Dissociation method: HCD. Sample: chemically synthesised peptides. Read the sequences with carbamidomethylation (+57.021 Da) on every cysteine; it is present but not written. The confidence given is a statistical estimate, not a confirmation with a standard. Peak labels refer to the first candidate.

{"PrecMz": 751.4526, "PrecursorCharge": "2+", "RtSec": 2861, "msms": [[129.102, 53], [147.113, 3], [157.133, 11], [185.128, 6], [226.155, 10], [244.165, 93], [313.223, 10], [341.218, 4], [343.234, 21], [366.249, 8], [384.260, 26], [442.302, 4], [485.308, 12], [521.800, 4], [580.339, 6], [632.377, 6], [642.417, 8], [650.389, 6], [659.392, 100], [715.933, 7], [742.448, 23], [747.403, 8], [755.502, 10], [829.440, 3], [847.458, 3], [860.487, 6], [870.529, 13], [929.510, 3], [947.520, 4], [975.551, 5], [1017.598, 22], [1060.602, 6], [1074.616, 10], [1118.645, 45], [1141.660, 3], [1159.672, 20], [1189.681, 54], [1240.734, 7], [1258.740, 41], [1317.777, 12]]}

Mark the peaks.
129.102 (y1-H2O), 147.113 (y1), 157.133 (a2), 185.128 (b2), 226.155 (y2-H2O), 244.165 (y2), 313.223 (b3), 343.234 (y3), 366.249 (b4-H2O), 384.260 (b4), 442.302 (y4), 485.308 (b5), 521.800 (b10-H2O(2+)), 580.339 (b11(2+)), 632.377 (b6), 642.417 (y6), 650.389 (y12-H2O(2+)), 659.392 (y12(2+)), 715.933 (y13(2+)), 742.448 (p-H2O(2+)), 747.403 (b7), 755.502 (y7), 860.487 (b8), 870.529 (y8), 929.510 (b9-H2O), 947.520 (b9), 1017.598 (y9), 1060.602 (b10), 1118.645 (y10), 1141.660 (b11-H2O), 1159.672 (b11), 1189.681 (y11), 1240.734 (b12-H2O), 1258.740 (b12), 1317.777 (y12)

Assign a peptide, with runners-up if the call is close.
#1 AIKATFDISLVVPK (confidence 0.99)

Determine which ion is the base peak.
That's y12(2+) at m/z 659.392, in other words the last 12 residues (KATFDISLVVPK), charge 2+.

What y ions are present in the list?
y1, y2, y3, y4, y6, y7, y8, y9, y10, y11, y12 and y13.

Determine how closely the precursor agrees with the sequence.
Since the calculated m/z is 751.4531, the error works out to -0.6 ppm.

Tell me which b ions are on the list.
b2, b3, b4, b5, b6, b7, b8, b9, b10, b11 and b12.